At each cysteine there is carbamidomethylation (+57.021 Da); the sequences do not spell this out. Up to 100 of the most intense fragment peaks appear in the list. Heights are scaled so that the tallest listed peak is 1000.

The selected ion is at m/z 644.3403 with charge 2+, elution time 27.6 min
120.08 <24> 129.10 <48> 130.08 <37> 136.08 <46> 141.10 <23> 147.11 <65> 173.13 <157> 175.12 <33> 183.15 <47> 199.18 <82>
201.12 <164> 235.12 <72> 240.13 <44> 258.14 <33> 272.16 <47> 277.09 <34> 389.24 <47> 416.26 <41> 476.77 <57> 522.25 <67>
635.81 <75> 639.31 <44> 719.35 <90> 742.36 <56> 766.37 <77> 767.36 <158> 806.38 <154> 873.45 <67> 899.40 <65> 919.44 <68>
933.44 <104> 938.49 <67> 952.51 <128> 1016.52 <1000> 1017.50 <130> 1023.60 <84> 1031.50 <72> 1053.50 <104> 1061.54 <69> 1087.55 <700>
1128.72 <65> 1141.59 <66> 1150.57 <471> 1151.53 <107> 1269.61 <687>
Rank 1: TVAPLNEM[Oxidation]IQR
Assignment confidence: 95%
Calculated monoisotopic mass: 1286.6653 Da
Mass error: +0.6 ppm
Backbone bonds with an ion: 5 of 10
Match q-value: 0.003
Species: Drosophila melanogaster
Measured neutral mass: 1286.666 Da
Peaks accounted for: 173.13 -> a2, 175.12 -> y1, 201.12 -> b2, 272.16 -> b3, 416.26 -> y3, 806.38 -> y6, 1016.52 -> y8, 1087.55 -> y9

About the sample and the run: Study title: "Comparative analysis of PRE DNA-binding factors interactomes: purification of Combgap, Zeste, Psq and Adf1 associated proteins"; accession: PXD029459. Sample organism: Drosophila melanogaster. Sample details: strain: S2 cells; material: nuclear extract; extract: immunoprecipitation eluate. Protein digestion was performed with trypsin. The mass spectrometer was Orbitrap Fusion Lumos.